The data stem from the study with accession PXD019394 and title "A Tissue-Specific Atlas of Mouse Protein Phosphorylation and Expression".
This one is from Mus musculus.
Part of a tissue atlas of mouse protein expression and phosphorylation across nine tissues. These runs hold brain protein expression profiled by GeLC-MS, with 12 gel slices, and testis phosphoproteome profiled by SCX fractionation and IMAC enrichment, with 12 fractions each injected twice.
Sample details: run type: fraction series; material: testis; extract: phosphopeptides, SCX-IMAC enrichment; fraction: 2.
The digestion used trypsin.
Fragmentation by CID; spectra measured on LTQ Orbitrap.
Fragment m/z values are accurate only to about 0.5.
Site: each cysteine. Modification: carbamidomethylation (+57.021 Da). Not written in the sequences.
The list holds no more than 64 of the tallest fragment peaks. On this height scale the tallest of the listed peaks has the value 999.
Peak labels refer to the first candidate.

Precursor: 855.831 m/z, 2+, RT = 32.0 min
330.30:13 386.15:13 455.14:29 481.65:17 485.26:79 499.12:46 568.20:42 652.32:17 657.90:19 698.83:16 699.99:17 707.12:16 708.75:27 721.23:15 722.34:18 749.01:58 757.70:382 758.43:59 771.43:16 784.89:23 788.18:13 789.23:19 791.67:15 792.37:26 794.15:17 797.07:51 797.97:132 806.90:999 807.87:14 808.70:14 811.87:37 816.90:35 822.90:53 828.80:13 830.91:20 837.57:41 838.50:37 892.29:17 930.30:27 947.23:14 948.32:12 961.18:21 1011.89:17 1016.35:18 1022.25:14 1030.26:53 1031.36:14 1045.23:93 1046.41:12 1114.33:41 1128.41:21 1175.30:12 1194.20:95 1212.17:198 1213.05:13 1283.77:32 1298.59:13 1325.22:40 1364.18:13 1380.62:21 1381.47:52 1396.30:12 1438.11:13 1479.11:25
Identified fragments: y5 = 485.26 | y9 = 1045.23 | y10 +S[Phospho] = 1212.17 | y11 +I = 1325.22 | b5 = 499.12 | y7-H3PO4 = 721.23 | y8-H2O = 930.30 | y9-H3PO4 = 947.23 | y10-H3PO4 = 1114.33 | y10-H2O = 1194.20 | y14-H3PO4++ = 757.70 | y14-NH3++ = 797.97 | b6-H3PO4 = 568.20 | b9-H3PO4 = 961.18 | b10-H3PO4 = 1128.41 | b13-H3PO4 = 1381.47 | p-H3PO4++ = 806.90 | y9 isotope = 1046.41 | y10 isotope = 1213.05
Leading candidate: VTNAIS[Phospho]PES[Phospho]S[Phospho]PGVGR [very high, 99%]
Elemental formula: C61H106N19O32P3; Precursor neutral mass: 1709.647 Da; Order taken from the database: V1-A4, P7-S10, P11-R15